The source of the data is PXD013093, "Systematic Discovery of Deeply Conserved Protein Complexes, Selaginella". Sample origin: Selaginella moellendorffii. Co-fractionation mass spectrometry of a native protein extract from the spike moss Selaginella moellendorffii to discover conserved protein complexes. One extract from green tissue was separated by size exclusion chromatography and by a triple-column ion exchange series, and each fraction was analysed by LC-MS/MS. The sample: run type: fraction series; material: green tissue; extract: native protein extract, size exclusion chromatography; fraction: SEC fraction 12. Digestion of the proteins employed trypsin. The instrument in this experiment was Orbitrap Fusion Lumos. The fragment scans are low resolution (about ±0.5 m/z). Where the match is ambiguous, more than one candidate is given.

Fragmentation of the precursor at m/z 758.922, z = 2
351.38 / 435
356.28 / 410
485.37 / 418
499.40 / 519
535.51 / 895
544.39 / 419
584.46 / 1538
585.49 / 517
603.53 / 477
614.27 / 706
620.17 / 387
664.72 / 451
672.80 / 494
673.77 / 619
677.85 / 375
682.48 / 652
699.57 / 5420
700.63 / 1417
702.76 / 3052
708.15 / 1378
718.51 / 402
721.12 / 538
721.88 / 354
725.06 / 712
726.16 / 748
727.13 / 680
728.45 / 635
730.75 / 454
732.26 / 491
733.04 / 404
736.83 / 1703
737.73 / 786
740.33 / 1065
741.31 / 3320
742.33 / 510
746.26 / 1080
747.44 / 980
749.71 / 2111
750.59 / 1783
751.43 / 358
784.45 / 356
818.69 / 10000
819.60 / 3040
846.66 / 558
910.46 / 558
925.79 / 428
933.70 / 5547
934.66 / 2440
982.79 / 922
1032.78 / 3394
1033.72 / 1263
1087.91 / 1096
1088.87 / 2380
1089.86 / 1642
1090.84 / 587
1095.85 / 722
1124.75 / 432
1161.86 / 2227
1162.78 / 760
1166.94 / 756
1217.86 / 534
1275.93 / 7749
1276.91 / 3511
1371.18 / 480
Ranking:
- IKNEVDPSVIAGFK - 0.99
Bond coverage: 9 of 13; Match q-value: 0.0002; Observed mass: 1515.829 Da
Marked peaks:
351.38 → y3
356.28 → b3
485.37 → b4
535.51 → y5
584.46 → b5
585.49 → b5 isotope
682.48 → b6-NH3
699.57 → b6
700.63 → b6 isotope
702.76 → y13 2+
818.69 → y8
819.60 → y8 isotope
933.70 → y9
934.66 → y9 isotope
982.79 → b9
1032.78 → y10
1033.72 → y10 isotope
1095.85 → b10
1161.86 → y11
1162.78 → y11 isotope
1166.94 → b11
1275.93 → y12
1276.91 → y12 isotope